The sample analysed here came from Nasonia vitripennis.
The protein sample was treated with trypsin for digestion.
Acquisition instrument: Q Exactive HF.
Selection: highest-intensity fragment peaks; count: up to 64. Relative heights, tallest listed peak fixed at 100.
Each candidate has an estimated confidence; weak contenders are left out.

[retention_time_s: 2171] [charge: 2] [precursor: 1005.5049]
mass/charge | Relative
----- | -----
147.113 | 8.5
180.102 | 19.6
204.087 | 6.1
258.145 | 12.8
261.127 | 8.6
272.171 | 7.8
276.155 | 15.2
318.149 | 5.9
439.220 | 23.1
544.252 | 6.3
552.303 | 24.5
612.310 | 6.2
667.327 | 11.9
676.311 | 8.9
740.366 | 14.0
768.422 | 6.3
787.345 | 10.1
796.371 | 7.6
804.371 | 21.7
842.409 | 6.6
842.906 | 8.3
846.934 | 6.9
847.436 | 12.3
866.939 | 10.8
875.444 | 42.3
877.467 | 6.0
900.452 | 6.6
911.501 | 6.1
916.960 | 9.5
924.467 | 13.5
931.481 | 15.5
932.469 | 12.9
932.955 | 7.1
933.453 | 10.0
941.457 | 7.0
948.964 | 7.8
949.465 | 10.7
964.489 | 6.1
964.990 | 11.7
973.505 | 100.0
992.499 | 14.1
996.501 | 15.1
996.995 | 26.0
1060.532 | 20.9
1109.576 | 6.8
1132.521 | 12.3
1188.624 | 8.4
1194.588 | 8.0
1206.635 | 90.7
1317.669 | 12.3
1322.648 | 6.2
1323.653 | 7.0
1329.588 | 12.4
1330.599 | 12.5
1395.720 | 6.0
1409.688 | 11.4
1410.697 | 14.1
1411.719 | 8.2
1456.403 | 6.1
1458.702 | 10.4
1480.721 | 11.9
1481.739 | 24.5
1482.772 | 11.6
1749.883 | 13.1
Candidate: IM[Oxidation]GPNFQPGKKEDLYEK (confidence 99%)
Formula: C90H140N22O28S | Precursor mass error: +1.2 ppm | Bonds covered: 13 of 16 | Source protein: Tr-type G domain-containing protein (A0A7M7G7I0) | Residues: 415-431 | Neutral mass: 2008.995 Da | Residues the ladder does not order: P4-F6, G9-K10
Peak labels:
* 147.113 = y1
* 276.155 = y2
* 439.220 = y3
* 552.303 = y4
* 667.327 = y5
* 796.371 = y6
* 924.467 = y7
* 1109.576 = y9
* 1206.635 = y10
* 846.934 = y14^2
* 1749.883 = y15
* 875.444 = y15^2
* 948.964 = y16^2
* 261.127 = b2
* 318.149 = b3
* 676.311 = b6
* 804.371 = b7
* 1458.702 = b13
* 258.145 = y2-18
* 1188.624 = y10-18
* 1317.669 = y11-17
* 866.939 = y15-17^2
* 916.960 = y16-64^2
* 612.310 = b6-64
* 787.345 = b7-17
* 973.505 = p-64^2
* 996.501 = p-18^2
* 996.995 = p-17^2
* 847.436 = y14^2+i
* 949.465 = y16^2+i